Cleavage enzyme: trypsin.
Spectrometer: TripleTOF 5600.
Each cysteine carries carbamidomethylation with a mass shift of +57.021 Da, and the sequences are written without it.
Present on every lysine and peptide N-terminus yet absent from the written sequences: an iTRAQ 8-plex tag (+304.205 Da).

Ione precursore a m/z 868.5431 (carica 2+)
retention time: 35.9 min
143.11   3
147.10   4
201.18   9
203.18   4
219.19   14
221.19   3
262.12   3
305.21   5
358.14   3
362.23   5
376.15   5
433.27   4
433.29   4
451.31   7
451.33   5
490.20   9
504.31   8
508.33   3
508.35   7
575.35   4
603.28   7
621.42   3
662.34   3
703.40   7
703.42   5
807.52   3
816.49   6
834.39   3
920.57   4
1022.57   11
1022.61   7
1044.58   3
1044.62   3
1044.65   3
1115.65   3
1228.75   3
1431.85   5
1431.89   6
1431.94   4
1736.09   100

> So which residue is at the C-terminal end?
K = lysine.

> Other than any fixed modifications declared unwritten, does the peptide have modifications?
Negative.

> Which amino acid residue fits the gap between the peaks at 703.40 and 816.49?
The distance between the peaks is 113.09, which fits the residue mass of leucine or isoleucine (L/I), 113.08.

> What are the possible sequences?
GAAAQILDAIGK (prob. 0.99)

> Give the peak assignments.
  362.23 b1
  433.27 b2
  451.31 y1
  504.31 b3
  508.33 y7-H2O^2+
  575.35 b4
  621.42 y3
  703.40 b5
  816.49 b6
  920.57 y6
  1044.58 b8
  1115.65 b9

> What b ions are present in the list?
b1, b2, b3, b4, b5, b6, b8 and b9.

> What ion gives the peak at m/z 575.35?
Identity of m/z 575.35: b4 - the first 4 residues (GAAA), charge 1+.